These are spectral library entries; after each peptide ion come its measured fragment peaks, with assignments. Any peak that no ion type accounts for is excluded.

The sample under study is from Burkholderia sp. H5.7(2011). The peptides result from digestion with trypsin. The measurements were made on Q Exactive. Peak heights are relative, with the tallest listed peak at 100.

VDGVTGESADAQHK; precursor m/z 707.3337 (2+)
110.071/6 = immonium H
129.102/32 = y1-H2O
147.113/6 = y1
215.102/20 = b2
266.160/6 = y2-H2O
272.123/58 = b3
284.170/12 = y2
483.264/9 = y4
522.240/20 = y10^2+
756.361/32 = y7
942.422/60 = y9
1043.474/100 = y10
Probability correct: 0.99

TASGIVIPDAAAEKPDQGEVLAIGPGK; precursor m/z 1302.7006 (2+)
204.134/3 = y2
258.144/8 = int. EK
270.181/4 = int. GIV
299.134/9 = b4-H2O
301.187/34 = y3
317.144/12 = b4
329.180/7 = int. AEK
357.214/14 = int. SGIV
358.208/91 = y4
402.234/26 = a5
412.217/35 = b5-H2O
426.197/4 = int. PDAAA
430.229/37 = b5
471.294/29 = y5
501.303/24 = a6
511.286/70 = b6-H2O
525.302/3 = y6-NH3
529.297/81 = b6
542.329/28 = y6
555.242/15 = int. PDAAAE
614.385/11 = a7
624.372/27 = b7-H2O
642.380/37 = b7
655.413/12 = y7
796.416/3 = y16-NH3^2+
867.446/3 = y18-NH3^2+
875.957/4 = y18^2+
940.536/4 = y10
972.986/3 = y20-H2O^2+
982.011/50 = y20^2+
1038.538/13 = y21^2+
1051.573/10 = y11-NH3
1068.588/16 = y11
1088.068/9 = y22^2+
1280.679/45 = y13
1408.760/14 = y14
1608.828/10 = y16
1750.939/14 = y18
1865.939/3 = y19
1944.965/8 = y20-H2O
1963.020/100 = y20
2076.063/10 = y21
2175.159/4 = y22
2247.202/4 = b23
Probability correct: 0.99

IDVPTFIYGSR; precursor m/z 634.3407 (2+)
120.081/7 = immonium F
136.076/5 = immonium Y
169.134/3 = int. VP-CO
171.113/9 = int. PT-CO
175.119/8 = y1
181.096/4 = int. PT-H2O
197.129/3 = int. VP
199.108/10 = int. PT
201.124/13 = a2
229.119/43 = b2
319.173/6 = y3
328.168/5 = int. PTF-H2O
346.176/6 = int. PTF
459.260/4 = int. PTFI
465.211/2 = y4-NH3
470.749/22 = y8^2+
482.237/16 = y4
520.283/2 = y9^2+
595.321/15 = y5
742.389/27 = y6
843.437/24 = y7
922.483/5 = y8-H2O
923.469/3 = y8-NH3
940.490/100 = y8
1039.562/8 = y9
1154.592/8 = y10
Probability correct: 0.99